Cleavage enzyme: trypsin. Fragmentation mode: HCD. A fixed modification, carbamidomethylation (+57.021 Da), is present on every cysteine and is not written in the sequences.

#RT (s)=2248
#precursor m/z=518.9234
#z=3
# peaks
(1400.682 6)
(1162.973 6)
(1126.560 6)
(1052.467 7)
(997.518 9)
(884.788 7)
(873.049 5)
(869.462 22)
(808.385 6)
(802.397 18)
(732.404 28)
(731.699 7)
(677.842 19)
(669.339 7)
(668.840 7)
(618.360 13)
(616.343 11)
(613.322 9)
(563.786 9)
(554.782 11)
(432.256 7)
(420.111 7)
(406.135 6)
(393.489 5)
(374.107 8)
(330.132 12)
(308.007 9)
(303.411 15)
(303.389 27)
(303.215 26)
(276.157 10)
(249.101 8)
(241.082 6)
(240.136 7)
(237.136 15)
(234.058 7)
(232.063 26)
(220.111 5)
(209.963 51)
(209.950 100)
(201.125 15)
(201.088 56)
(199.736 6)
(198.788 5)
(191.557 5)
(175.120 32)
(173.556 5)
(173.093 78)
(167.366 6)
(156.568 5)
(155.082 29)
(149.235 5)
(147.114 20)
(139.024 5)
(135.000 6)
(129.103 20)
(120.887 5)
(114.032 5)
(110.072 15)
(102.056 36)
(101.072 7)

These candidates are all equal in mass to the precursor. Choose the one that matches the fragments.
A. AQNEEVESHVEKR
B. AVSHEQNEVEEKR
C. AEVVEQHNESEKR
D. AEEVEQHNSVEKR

AEEVEQHNSVEKR (D). Ion matches (b and y): 3 for A, 3 for B, 5 for C and 13 for D.

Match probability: 0.99
Matched peaks:
| m/z | ion |
|---|---|
| 175.120 | y1 |
| 303.215 | y2 |
| 432.256 | y3 |
| 618.360 | y5 |
| 732.404 | y6 |
| 869.462 | y7 |
| 997.518 | y8 |
| 1126.560 | y9 |
| 563.786 | y9²⁺ |
| 613.322 | y10²⁺ |
| 677.842 | y11²⁺ |
| 201.088 | b2 |
| 330.132 | b3 |
| 554.782 | y9-H2O²⁺ |
| 668.840 | y11-H2O²⁺ |
| 173.093 | a2 |
| 101.072 | imm(Q) |
| 102.056 | imm(E) |
| 110.072 | imm(H) |
| 669.339 | y11-H2O²⁺ isotope |